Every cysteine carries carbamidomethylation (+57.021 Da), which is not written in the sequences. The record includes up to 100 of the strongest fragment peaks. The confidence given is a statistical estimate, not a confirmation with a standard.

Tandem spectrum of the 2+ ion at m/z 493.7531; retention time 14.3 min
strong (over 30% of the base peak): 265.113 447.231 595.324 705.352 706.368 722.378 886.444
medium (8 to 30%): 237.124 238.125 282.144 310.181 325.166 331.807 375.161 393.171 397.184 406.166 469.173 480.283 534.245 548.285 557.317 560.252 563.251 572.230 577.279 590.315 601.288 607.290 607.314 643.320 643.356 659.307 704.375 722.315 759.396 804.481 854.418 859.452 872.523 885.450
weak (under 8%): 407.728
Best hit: TYQNVAYK, secure, 99%
Modifications: none
Chemical formula: C45H67N11O14
Monoisotopic mass: 985.4869 Da
Mass error: +4.8 ppm
Bonds covered: 5 of 7
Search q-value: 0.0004
Order not shown by the fragments: V5-A6, Y7-K8
Assigned peaks: 237.12 [a2]; 310.18 [y2]; 375.16 [b3-18]; 393.17 [b3]; 480.28 [y4]; 659.31 [b6-18]; 705.35 [y6-17]; 722.38 [y6]; 885.45 [y7]

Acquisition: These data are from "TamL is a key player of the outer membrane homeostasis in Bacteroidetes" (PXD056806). The material is from Flavobacterium johnsoniae. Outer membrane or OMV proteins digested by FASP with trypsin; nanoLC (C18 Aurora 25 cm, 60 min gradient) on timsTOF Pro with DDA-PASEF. Conditions of this sample: medium: CYE medium. The sample was digested using trypsin. For these measurements the instrument was timsTOF Pro.